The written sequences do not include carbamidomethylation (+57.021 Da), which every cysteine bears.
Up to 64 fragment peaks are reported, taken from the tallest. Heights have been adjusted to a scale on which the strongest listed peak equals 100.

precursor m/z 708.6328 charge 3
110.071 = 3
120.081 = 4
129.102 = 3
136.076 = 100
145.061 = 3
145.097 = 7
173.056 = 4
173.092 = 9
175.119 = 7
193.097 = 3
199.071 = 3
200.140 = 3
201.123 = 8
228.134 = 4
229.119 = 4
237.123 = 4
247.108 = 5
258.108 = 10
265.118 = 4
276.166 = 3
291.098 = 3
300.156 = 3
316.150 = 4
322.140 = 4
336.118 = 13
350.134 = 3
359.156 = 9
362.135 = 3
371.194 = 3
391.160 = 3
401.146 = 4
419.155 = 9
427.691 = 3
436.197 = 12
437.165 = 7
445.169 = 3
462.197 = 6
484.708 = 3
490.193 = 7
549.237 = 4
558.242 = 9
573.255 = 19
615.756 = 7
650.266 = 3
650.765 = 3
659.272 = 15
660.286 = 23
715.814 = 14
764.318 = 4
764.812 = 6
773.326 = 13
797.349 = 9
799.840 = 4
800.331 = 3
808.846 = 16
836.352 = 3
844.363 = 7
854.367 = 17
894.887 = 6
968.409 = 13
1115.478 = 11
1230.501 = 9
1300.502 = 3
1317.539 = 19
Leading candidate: DGYTAADLSDFNGHSHCTR - 0.99
PTMs: only the fixed ones; Molecular formula: C87H126N28O33S; Calculated mass: 2122.8763 Da; Matched intensity: 93%; Cleavages seen: 17 of 18; Source protein: Espin (ESPN, B1AK53); Location: 304-322; Species: Homo sapiens; Neutral mass: 2122.877 Da; Order taken from the database: D1-G2
What each peak is:
ion	m/z
Imm-Y	136.076
y5	660.286
y11	1317.539
y4	573.255
y7	854.367
y14^2	808.846
y11^2	659.272
y12^2	715.814
y8	968.409
b3	336.118
y13^2	773.326
y3	436.197
y9	1115.478
int. AAD	258.108
b4-18	419.155
int. TA	173.092
y9^2	558.242
int. TAAD	359.156
y10	1230.501
y6	797.349
int. LS	201.123
y1	175.119
y15^2	844.363
y10^2	615.756
int. TA-28	145.097
b4	437.165
b5-18	490.193
y16^2	894.887
y13-17^2	764.812
int. YT-18	247.108
b2	173.056
y13-18^2	764.318
int. YT-28	237.123
int. DL	229.119
y14-18^2	799.840
Imm-F	120.081
int. YT	265.118
y9-18^2	549.237
int. GYT	322.140
int. DLS	316.150
y11-17^2	650.765
y8^2	484.708
int. SDF	350.134
y11-17	1300.502
y7-18	836.352
y14-17^2	800.331
a2	145.061
y2	276.166
int. ADL	300.156
Imm-H	110.071
int. AADL	371.194
y11-18^2	650.266
y7^2	427.691

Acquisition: Sample species: Homo sapiens. The proteins underwent trypsin digestion. Fragmentation = HCD.